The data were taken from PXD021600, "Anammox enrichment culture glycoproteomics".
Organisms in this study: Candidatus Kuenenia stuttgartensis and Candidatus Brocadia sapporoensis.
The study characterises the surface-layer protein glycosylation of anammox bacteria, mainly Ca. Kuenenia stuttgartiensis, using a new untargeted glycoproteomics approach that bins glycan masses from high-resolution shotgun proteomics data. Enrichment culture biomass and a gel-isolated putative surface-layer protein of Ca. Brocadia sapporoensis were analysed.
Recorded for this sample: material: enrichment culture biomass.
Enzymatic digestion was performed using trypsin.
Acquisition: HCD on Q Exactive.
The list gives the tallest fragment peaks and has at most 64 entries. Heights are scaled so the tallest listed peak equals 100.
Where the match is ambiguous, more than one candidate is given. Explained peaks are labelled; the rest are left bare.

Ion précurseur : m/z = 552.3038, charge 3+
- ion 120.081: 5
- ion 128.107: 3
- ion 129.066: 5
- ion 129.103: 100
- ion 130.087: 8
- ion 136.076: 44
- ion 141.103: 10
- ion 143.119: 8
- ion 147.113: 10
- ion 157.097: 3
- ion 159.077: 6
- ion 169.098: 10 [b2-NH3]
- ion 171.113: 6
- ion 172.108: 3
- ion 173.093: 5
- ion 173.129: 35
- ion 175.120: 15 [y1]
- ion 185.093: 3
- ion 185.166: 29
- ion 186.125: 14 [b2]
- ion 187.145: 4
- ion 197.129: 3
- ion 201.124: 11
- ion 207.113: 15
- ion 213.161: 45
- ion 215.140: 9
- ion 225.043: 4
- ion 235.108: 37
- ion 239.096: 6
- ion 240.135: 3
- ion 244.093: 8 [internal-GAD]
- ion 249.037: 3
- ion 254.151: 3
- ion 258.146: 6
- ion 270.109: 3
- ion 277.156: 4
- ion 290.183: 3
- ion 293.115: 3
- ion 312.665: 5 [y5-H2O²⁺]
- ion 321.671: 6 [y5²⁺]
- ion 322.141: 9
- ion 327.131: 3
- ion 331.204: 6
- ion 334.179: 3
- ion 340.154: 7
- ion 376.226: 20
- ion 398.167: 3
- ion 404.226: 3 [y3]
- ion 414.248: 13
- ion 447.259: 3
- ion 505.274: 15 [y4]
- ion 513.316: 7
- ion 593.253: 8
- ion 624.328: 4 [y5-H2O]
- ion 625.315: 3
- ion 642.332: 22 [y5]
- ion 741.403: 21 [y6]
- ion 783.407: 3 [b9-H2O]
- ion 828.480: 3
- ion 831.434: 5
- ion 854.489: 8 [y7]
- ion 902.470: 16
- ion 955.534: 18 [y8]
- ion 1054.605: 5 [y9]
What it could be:
  GKGADATVTIVHTQTR | confident, 99%
Modified residues: none; Formula: C69H119N23O24; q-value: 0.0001; Observed mass: 1653.890 Da